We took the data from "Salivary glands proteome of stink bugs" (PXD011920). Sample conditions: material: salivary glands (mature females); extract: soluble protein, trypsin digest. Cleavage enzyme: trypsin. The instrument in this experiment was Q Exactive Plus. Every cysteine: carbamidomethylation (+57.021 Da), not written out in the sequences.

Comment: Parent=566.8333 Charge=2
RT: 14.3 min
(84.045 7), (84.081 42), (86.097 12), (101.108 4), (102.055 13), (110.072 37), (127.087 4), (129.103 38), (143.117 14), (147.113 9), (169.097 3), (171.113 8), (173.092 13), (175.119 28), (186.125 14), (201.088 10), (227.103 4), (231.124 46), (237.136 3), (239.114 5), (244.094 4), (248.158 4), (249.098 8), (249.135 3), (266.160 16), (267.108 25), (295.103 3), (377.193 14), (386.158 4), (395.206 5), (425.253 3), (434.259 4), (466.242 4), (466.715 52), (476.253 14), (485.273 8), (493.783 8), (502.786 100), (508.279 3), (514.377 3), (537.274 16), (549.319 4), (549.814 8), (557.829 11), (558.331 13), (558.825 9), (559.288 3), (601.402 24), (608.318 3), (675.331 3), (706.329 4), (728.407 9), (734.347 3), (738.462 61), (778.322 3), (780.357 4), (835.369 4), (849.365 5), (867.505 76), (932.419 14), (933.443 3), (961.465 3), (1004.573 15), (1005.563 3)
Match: KHEHSLLLR - almost certain
Elemental formula: C50H85N17O13
Monoisotopic mass: 1131.6513 Da
Cleavages seen: 6 of 8
Neutral mass: 1131.652 Da
Annotated peaks:
ion	m/z
y8^2	502.79
y7	867.51
y6	738.46
immonium K-NH3	84.08
immonium H	110.07
y1	175.12
int. HE	267.11
y5	601.40
b2	266.16
y8	1004.57
b3-H2O	377.19
parent-H2O^2 isotope	558.33
immonium E	102.06
immonium L/I	86.10
parent-H2O^2	557.83
y8-H2O^2	493.78
int. HE-H2O	249.10
immonium E-H2O	84.05
int. HE-CO	239.11
b3	395.21
a1	101.11
y7^2	434.26
y7-H2O^2	425.25
y4	514.38
b2-NH3	249.14